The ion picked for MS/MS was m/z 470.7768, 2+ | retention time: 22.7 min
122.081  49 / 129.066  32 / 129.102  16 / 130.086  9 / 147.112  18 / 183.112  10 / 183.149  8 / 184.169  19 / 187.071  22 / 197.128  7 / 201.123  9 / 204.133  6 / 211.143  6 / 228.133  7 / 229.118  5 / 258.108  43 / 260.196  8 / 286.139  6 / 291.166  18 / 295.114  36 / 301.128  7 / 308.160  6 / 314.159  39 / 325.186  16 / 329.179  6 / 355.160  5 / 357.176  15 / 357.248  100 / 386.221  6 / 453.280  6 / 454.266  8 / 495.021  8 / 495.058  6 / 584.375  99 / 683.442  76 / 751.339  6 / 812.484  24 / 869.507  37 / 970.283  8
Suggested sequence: AGEVINPLK (0.99)
Monoisotopic mass: 939.5389 Da
Protein: Serine/threonine-protein phosphatase (SS50377_13541, V6LP51)
Residues whose order the peaks leave open: I5-N6
Peak identities: y1 at 147.112, y2 at 260.196, y3 at 357.248, y5 at 584.375, y6 at 683.442, y7 at 812.484, y8 at 869.507, b2 at 129.066, b3 at 258.108, b4 at 357.176, y1-H2O at 129.102, y1-NH3 at 130.086, y4-H2O at 453.280, y4-NH3 at 454.266, a4 at 329.179, int. PL-CO at 183.149, int. GE at 187.071, int. EV-CO at 201.123, int. PL at 211.143, int. IN at 228.133, int. EV at 229.118, int. GEV at 286.139, int. INP at 325.186

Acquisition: The analysed material came from Spironucleus salmonicida. Recorded for this sample: extract: native anti-HA co-immunoprecipitation eluate. Protease for the digest: trypsin. MS/MS acquired on Orbitrap Fusion Lumos.